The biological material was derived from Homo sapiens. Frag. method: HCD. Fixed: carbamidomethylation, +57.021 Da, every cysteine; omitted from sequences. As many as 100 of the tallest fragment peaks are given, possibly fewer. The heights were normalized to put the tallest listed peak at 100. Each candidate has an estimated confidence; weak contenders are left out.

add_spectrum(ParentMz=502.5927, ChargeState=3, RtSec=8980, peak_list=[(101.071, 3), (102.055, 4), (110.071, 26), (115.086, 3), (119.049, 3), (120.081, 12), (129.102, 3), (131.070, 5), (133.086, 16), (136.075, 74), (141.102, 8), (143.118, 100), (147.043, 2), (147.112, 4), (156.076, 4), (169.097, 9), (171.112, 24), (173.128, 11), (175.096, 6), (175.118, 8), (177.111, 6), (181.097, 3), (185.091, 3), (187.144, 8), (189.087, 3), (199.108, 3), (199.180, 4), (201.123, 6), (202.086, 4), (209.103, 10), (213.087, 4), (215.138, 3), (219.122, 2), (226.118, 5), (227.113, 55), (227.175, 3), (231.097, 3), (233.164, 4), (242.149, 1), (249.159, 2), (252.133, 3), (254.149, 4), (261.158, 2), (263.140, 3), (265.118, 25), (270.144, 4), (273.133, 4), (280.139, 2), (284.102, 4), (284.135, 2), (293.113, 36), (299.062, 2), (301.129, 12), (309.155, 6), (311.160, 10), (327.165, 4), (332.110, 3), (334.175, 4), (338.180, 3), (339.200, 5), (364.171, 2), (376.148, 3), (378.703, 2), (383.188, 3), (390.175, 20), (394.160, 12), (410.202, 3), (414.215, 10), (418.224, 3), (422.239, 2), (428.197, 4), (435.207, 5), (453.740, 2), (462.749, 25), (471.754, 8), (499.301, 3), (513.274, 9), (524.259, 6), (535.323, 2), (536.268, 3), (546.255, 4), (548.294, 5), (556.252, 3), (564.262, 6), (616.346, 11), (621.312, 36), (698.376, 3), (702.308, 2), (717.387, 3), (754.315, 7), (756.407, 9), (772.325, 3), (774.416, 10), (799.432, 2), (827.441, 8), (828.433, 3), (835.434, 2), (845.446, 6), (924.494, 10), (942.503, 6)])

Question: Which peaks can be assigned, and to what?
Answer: imm(E) = 102.055; imm(H) = 110.071; imm(Y) = 136.075; int PA-CO = 141.102; a2+ = 143.118; int PA = 169.097; b2+ = 171.112; int TP-H2O = 181.097; int TI-CO = 187.144; int TP = 199.108; int IL-CO = 199.180; y2-H2O+ = 209.103; int ET-H2O = 213.087; int TI = 215.138; int PAG = 226.118; y2+ = 227.113; int IL = 227.175; int ET = 231.097; y4++ = 252.133; int YE-CO = 265.118; int TPA = 270.144; int YH-CO = 273.133; int YE = 293.113; int YH = 301.129; int TPAG = 327.165; b3+ = 334.175; int YET-H2O = 376.148; y7-H2O++ = 378.703; y3+ = 390.175; int YET = 394.160; int LYH = 414.215; y9-H2O++ = 462.749; y9++ = 471.754; y10-H2O++ = 513.274; a5+ = 536.268; b5-H2O+ = 546.255; b5+ = 564.262; y5+ = 616.346; y6+ = 717.387; y7-H2O+ = 756.407; y7+ = 774.416; y8-H2O+ = 827.441; y8+ = 845.446; y9-H2O+ = 924.494; y9+ = 942.503

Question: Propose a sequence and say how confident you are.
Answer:
1. GIYETPAGTILYHA [secure, 99%]

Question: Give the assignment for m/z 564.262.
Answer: The ion at m/z 564.262 is b5+, corresponding to the first 5 residues (GIYET), charge 1+.

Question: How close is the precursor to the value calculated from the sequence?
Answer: +0.1 ppm, based on a calculated m/z of 502.5927.

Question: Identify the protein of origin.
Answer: Argininosuccinate synthase (ASS1, P00966), residues 280 to 293.